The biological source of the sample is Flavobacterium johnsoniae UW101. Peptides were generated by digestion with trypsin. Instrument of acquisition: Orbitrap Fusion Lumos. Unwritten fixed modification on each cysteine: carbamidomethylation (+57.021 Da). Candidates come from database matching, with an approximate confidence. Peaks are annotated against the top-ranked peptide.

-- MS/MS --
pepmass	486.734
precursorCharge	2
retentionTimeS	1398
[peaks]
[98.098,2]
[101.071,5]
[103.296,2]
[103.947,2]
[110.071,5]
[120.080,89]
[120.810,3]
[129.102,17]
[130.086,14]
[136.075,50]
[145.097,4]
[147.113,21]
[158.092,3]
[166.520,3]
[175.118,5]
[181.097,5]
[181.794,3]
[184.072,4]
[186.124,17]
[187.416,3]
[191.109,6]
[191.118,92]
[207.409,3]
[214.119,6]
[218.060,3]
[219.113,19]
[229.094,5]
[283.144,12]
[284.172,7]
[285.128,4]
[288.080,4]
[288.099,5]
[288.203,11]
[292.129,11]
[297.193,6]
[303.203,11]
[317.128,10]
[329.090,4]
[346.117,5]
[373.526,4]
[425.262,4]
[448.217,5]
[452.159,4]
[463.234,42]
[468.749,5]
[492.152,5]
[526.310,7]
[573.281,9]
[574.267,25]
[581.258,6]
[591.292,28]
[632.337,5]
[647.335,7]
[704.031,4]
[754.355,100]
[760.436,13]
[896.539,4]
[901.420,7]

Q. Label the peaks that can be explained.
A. 147.113 [y(1) +K] | 303.203 [y(3) +GV] | 463.234 [y(4) +C] | 591.292 [y(5) +Q] | 754.355 [y(6) +Y] | 901.420 [y(7) +F] | 219.113 [b(2) +AF] | 129.102 [y(1)-H2O] | 130.086 [y(1)-NH3] | 574.267 [y(5)-NH3] | 191.118 [a(2)] | 218.060 [internal CG] | 292.129 [internal YQ] | 317.128 [internal CGV] | 346.117 [internal QCG] | 452.159 [internal YQC] | 101.071 [Imm-Q] | 120.080 [Imm-F] | 136.075 [Imm-Y]

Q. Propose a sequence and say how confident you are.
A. AFYQCGVK
Match confidence: very strong, 99%
Could also be: nothing close